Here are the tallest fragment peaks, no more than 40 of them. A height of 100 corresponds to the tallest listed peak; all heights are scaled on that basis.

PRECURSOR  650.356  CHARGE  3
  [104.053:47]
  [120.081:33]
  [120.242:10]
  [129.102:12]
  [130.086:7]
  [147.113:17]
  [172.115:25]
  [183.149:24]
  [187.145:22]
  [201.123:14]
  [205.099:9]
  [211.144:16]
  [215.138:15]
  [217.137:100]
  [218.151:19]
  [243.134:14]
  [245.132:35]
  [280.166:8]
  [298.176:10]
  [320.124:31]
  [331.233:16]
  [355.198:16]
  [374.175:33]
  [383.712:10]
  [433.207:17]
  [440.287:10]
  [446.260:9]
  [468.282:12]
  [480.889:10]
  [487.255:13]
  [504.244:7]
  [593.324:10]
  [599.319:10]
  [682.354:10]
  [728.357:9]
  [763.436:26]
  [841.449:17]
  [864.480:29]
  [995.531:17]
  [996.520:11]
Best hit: MIELPLSGLMTIGFDIAK
Assignment confidence: 99%
Modified residues: none
Elemental formula: C89H149N19O25S2
Cleavages seen: 12 of 17
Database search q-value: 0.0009
Annotated peaks: 104.053: imm. M, 120.081: imm. F, 129.102: y1-H2O, 130.086: y1-NH3, 147.113: y1, 183.149: internal-LP-CO, 187.145: internal-TI-CO, 201.123: y2-NH3, 205.099: internal-GF, 211.144: internal-LP, 215.138: internal-TI, 217.137: a2, 218.151: y2, 243.134: internal-IE, 245.132: b2, 280.166: internal-PLS-H2O, 298.176: internal-PLS, 320.124: internal-GFD, 331.233: y3, 355.198: internal-PLSG, 374.175: b3, 433.207: internal-IGFD, 446.260: y4, 468.282: internal-PLSGL, 487.255: b4, 593.324: y5, 599.319: internal-PLSGLM, 763.436: y7, 841.449: b8, 864.480: y8, 995.531: y9

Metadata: Sample origin: Drosophila melanogaster. The enzyme used for digestion was trypsin. Spectra were recorded on Q Exactive using HCD fragmentation.